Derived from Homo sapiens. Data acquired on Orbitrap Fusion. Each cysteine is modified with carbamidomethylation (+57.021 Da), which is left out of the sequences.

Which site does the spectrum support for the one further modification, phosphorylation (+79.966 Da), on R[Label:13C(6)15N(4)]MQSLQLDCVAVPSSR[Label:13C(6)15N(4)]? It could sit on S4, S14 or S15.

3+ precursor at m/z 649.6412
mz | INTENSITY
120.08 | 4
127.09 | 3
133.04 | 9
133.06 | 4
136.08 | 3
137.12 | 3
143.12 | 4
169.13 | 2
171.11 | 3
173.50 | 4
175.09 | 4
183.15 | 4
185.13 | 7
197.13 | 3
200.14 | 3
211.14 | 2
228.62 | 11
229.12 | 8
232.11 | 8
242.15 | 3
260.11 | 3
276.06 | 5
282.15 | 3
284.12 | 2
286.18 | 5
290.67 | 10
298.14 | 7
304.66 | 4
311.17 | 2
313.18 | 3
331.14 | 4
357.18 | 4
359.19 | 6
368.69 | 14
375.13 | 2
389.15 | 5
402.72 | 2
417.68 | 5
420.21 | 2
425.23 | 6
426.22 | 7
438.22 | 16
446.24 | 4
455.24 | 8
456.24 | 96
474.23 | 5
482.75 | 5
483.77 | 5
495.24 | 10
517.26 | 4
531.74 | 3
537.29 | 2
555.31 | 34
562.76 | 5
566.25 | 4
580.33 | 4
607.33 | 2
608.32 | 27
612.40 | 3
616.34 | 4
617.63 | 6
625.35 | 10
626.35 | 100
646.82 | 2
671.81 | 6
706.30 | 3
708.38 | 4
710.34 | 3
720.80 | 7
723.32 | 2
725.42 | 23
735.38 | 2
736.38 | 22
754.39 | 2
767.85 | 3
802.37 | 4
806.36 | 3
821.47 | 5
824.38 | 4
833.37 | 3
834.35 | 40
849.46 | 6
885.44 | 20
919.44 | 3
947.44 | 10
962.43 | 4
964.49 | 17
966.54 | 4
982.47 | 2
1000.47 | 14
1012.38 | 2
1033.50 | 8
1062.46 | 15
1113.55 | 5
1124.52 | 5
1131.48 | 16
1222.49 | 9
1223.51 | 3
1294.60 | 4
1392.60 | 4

The modification is on S4: R[Label:13C(6)15N(4)]MQS[Phospho]LQLDCVAVPSSR[Label:13C(6)15N(4)]. A fit to y4 at 456.24, y5 at 555.31 and b6 at 834.35 is obtained with S4 and not with S14. It is S4, and not S15, that fits y4 at 456.24, y5 at 555.31 and b6 at 834.35.

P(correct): 99%
Labelled peaks: 133.04 (C(cam) immonium), 143.12 (internal VA-CO), 169.13 (internal VP-CO), 171.11 (internal VA), 185.13 (y1), 197.13 (internal VP), 228.62 (y4(2+)), 229.12 (internal LD), 232.11 (internal MQ-CO), 242.15 (internal LQ), 260.11 (internal MQ), 276.06 (internal DC), 304.66 (b5-H3PO4(2+)), 331.14 (internal CVA), 357.18 (internal QLD), 359.19 (y3), 368.69 (b6-H3PO4(2+)), 375.13 (internal DCV), 389.15 (internal LDC), 417.68 (b6(2+)), 425.23 (b7-H3PO4(2+)), 426.22 (b3), 456.24 (y4), 474.23 (b7(2+)), 482.75 (b8-H3PO4(2+)), 495.24 (b4-H3PO4), 537.29 (y5-H2O), 555.31 (y5), 562.76 (b9-H3PO4(2+)), 608.32 (b5-H3PO4), 626.35 (y6), 706.30 (b5), 708.38 (y7-NH3), 725.42 (y7), 736.38 (b6-H3PO4), 806.36 (a6), 834.35 (b6), 849.46 (b7-H3PO4), 885.44 (y8), 919.44 (a7), 947.44 (b7), 964.49 (b8-H3PO4), 982.47 (y9-H2O), 1000.47 (y9), 1062.46 (b8), 1113.55 (y10), 1124.52 (b9-H3PO4), 1222.49 (b9), 1392.60 (b11)